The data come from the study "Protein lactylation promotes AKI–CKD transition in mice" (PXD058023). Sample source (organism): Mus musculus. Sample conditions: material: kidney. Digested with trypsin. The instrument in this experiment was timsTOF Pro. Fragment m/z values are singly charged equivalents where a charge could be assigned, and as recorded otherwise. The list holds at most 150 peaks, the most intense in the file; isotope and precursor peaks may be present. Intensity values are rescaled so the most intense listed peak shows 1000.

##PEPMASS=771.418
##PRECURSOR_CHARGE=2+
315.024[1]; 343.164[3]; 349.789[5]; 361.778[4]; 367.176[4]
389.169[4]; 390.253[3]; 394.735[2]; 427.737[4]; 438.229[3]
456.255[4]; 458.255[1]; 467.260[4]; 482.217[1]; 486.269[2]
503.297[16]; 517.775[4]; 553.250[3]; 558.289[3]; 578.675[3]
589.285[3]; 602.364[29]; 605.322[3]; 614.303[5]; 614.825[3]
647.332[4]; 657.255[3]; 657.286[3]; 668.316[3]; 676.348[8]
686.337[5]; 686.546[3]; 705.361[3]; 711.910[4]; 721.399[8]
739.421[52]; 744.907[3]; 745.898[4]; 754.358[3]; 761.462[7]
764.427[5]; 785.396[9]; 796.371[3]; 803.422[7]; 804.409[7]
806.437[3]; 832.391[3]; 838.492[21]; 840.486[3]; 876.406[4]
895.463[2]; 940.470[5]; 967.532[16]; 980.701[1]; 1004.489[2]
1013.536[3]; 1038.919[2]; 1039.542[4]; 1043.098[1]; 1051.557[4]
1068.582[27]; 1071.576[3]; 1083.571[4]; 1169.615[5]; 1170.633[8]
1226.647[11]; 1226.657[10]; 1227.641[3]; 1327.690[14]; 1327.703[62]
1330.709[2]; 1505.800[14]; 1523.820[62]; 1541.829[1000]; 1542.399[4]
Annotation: 503.297 [y3 +NK[+86.0368]R], 602.364 [y4 +V], 739.421 [y5 +H], 838.492 [y6 +V], 967.532 [y7 +E], 1068.582 [y8 +T], 1169.615 [y9 +T], 1226.647 [y10 +G], 1327.690 [y11 +T], 803.422 [b8], 940.470 [b9 +H], 1039.542 [b10 +V], 486.269 [y3-17], 1051.557 [y8-17], 605.322 [y10-17^2], 686.337 [b7-18], 785.396 [b8-18], 1541.829 [precursor], 1227.641 [y10+i]
Match: TLTGTTEVHVNK[+86.0368]R (confidence 40%) or another sequence or form (confidence 60%)
Measured neutral mass: 1540.821 Da